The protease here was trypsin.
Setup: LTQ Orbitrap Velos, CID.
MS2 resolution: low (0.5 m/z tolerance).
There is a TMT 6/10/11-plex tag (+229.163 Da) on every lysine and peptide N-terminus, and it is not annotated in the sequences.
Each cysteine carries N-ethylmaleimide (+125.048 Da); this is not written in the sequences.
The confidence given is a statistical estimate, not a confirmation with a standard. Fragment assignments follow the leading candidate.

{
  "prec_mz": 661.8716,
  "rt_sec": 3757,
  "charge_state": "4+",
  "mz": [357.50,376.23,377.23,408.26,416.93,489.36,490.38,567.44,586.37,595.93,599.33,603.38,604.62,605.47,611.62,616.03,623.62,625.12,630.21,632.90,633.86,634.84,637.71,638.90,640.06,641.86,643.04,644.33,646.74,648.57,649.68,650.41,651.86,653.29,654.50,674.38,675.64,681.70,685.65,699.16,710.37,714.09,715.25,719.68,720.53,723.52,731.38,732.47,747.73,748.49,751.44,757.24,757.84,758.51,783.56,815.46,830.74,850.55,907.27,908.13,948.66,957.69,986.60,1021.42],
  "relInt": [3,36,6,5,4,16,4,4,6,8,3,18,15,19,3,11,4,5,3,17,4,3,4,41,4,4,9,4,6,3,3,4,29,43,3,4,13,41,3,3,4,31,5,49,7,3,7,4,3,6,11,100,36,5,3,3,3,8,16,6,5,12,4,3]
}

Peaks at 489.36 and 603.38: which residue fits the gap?
A residue mass of 114.04, that of asparagine (N), matches the observed gap of 114.02.

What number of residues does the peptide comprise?
Peptide length = 17 residues.

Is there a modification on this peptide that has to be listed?
The answer is no.

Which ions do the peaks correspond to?
376.23 -> y1 +K, 489.36 -> y2 +L, 603.38 -> y3 +N, 731.38 -> y5 +GA, 616.03 -> b6^2, 907.27 -> b11^2, 957.69 -> b12^2 +T, 638.90 -> b12^3, 681.70 -> b14^3 +GA, 719.68 -> b15^3 +N, 757.24 -> b16^3 +L, 377.23 -> y1 iso1, 490.38 -> y2 iso1, 732.47 -> y5 iso1

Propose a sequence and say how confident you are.
KDIHFMPCSGLTGANLK
Conf.: fairly confident
Alternatives: KDIHFMPCSGLTGANIK, doubtful
The sequence fits with Ile and with Leu.